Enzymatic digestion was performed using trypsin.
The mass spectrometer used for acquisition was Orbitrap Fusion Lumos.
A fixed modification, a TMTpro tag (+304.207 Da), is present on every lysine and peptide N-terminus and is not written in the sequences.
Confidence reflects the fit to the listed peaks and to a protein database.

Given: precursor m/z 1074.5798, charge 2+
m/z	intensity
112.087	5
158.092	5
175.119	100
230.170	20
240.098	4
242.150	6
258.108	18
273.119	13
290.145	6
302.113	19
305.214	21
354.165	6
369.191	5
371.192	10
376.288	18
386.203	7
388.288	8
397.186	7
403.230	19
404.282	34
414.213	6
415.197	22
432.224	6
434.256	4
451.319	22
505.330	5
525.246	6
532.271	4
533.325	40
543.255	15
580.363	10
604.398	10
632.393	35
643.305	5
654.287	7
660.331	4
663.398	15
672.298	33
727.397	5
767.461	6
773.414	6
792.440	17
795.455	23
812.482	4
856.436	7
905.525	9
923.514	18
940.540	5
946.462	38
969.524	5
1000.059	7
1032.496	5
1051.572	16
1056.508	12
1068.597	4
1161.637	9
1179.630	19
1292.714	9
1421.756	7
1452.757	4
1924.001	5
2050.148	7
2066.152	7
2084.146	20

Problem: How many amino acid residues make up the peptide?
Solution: 12 amino acid residues.

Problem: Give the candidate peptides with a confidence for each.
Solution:
* VEVYQQQIEM[+15.9949]EK (0.99)

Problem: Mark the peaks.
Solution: y1 (451.319) | y2 (580.363) | y3 (727.397) | y4 (856.436) | y5 (969.524) | b1 (404.282) | b2 (533.325) | b3 (632.393) | b4 (795.455) | b5 (923.514) | b6 (1051.572) | b7 (1179.630) | b8 (1292.714) | b9 (1421.756) | y3-CH4SO (663.398) | y4-CH4SO (792.440) | y5-CH4SO (905.525) | y7-CH4SO (1161.637) | y9-CH4SO (1452.757) | a1 (376.288) | a2 (505.330) | a3 (604.398) | a4 (767.461) | QIE internal (371.192) | tag ion (305.214)

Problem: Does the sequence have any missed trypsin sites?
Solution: The peptide contains none.

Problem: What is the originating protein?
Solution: Microtubule-actin cross-linking factor 1, isoforms 6/7 (Macf1, Q69ZZ9), residues 2080 to 2091.